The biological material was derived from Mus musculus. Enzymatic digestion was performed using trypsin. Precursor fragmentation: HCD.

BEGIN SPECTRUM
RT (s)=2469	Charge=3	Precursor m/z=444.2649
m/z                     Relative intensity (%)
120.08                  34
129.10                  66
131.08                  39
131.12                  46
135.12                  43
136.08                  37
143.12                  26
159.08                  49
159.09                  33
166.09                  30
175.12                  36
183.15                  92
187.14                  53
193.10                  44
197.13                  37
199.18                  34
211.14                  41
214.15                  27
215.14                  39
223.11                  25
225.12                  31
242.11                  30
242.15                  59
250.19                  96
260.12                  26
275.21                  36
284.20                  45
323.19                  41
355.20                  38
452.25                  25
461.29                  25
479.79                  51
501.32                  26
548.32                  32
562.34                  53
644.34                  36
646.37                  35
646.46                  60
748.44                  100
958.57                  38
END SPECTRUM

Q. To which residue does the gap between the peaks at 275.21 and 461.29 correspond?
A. A residue mass of 186.08, that of tryptophan (W), matches the observed gap of 186.08.

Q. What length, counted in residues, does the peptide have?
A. Residue count: 12.

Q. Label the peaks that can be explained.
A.
mz,ion
275.21,y2
461.29,y3
562.34,y4
748.44,y6
958.57,y8
479.79,y8++
159.08,b2
260.12,b3
129.10,y1-H2O
242.11,b3-H2O
355.20,b4-H2O
452.25,b5-H2O
131.08,a2
159.09,imm(W)

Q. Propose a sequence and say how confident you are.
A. TGTLPISVTWKK
Reliability: 99%

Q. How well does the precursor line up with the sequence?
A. Computed m/z 444.2625, giving +5.4 ppm error.